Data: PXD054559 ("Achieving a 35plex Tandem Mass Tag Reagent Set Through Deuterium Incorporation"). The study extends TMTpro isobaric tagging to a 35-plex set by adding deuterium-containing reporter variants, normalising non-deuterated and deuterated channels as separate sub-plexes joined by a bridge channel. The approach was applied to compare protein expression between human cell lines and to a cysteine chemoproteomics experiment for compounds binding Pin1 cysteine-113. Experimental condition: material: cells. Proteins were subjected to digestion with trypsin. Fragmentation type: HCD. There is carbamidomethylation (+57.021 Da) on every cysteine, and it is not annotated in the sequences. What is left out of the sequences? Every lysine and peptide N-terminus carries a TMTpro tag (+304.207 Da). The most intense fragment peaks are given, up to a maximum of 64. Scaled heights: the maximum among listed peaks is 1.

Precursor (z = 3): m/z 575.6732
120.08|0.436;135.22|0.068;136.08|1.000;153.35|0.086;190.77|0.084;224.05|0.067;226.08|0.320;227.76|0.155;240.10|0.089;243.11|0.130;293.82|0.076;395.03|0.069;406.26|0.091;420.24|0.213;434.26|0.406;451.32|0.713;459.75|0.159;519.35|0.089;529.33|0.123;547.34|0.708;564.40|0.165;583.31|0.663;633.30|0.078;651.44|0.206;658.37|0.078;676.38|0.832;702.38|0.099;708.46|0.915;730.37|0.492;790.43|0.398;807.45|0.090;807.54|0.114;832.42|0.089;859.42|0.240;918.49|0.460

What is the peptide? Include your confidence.
ELENQVGSLK - confident, 99%

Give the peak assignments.
451.32,y1
564.40,y2
651.44,y3
708.46,y4
807.54,y5
434.26,b1
547.34,b2
676.38,b3
790.43,b4
918.49,b5
529.33,b2-H2O
658.37,b3-H2O
406.26,a1
519.35,a2
243.11,NQ internal

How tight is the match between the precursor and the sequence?
Error +0.7 ppm vs. calculated m/z 575.6728.